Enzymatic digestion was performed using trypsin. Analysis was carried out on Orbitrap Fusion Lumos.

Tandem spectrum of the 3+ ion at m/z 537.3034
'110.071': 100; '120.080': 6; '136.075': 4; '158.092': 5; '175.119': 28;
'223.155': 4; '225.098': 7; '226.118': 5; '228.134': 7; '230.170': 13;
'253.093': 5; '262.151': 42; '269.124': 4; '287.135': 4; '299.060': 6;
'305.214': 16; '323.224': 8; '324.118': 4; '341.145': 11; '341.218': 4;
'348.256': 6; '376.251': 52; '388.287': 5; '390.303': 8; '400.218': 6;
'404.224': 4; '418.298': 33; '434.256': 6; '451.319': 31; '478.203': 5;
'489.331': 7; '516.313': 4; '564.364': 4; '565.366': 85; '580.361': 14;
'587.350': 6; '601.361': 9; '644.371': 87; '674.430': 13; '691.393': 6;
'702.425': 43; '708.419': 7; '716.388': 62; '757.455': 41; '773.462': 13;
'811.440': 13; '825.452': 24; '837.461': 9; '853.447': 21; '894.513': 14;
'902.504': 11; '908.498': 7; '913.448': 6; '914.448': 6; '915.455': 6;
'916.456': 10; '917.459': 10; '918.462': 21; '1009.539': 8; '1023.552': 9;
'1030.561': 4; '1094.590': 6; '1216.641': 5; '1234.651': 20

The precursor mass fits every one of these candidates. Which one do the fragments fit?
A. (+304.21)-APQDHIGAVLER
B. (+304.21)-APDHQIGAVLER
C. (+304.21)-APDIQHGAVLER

The peptide is (+304.21)-APQDHIGAVLER (A). The matched b and y ions number 14 for A, 10 for B and 8 for C.

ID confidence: 99%
Explained peaks: 175.119 = y1 | 516.313 = y4 | 587.350 = y5 | 644.371 = y6 | 757.455 = y7 | 894.513 = y8 | 1009.539 = y9 | 1234.651 = y11 | 376.251 = b1 | 601.361 = b3 | 716.388 = b4 | 853.447 = b5 | 1023.552 = b7 | 1094.590 = b8 | 158.092 = y1-NH3 | 287.135 = y2-NH3 | 400.218 = y3-NH3 | 1216.641 = y11-H2O | 348.256 = a1 | 825.452 = a5 | 225.098 = int(DH-CO) | 226.118 = int(PQ) | 228.134 = int(GAV) | 253.093 = int(DH) | 341.145 = int(PQD) | 341.218 = int(IGAV) | 478.203 = int(PQDH) | 110.071 = immonium H | 305.214 = cleaved tag
Another precursor seems to contribute: (+304.21)-LFHAEQEK(+304.21) [z=3] - 451.319 = y1 | 565.366 = b2 | 580.361 = y2 | 702.425 = b3 | 708.419 = y3 | 773.462 = b4 | 837.461 = y4 | 902.504 = b5 | 908.498 = y5 | 1030.561 = b6